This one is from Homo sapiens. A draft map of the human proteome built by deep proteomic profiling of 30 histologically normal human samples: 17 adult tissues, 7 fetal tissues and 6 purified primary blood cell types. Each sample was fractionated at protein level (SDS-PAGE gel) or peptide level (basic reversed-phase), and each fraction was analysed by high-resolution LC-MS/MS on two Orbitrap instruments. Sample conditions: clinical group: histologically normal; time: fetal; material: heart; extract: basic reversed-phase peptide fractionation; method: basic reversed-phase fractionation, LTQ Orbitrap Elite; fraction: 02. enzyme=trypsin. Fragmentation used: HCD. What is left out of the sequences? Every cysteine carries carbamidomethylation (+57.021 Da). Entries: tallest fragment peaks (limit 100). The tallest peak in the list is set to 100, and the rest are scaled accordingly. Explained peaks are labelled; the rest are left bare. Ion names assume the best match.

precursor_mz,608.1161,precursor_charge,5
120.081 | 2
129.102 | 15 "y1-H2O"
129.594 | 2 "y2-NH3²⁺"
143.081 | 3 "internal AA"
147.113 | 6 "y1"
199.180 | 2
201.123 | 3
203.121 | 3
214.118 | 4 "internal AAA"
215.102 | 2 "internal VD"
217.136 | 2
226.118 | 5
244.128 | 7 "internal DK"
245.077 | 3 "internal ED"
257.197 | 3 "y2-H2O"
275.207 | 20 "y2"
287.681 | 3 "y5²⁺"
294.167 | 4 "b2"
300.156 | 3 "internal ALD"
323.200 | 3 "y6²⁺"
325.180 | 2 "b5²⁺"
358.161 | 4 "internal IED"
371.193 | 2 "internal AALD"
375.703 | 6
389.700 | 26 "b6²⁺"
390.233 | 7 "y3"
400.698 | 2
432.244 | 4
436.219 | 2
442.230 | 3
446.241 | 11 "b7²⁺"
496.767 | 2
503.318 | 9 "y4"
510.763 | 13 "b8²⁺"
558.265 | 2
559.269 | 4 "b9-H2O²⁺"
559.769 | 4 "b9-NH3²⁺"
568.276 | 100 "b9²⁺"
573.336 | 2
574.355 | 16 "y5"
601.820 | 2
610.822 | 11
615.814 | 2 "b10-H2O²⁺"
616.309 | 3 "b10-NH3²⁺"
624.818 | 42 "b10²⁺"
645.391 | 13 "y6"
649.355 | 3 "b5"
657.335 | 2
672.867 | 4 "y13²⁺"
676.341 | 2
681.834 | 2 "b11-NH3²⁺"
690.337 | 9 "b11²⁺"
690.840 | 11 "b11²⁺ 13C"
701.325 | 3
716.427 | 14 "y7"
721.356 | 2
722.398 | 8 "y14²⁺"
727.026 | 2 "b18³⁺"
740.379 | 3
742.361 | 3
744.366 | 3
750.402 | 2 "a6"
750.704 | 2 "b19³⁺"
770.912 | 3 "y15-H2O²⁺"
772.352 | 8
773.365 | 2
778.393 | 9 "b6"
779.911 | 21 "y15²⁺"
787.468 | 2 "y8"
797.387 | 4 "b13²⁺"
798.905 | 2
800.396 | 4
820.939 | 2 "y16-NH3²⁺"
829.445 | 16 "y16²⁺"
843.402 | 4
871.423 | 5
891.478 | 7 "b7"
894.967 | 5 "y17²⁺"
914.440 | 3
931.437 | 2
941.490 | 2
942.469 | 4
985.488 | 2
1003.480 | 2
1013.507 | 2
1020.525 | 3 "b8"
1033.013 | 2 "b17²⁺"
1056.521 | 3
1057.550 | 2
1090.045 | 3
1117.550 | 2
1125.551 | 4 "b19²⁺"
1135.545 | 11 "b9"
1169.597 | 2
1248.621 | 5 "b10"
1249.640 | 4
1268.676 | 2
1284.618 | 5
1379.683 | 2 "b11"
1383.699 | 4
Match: HRLQNEIEDLMVDVERSNAAAAALDKK (0.99)
Mods: none
Chemical formula: C127H214N40O44S
Error: -0.6 ppm
Explained intensity: 78%
Cleavages seen: 21 of 26
Stretches of unproven order: H1-R2, L3-N5, E15-S17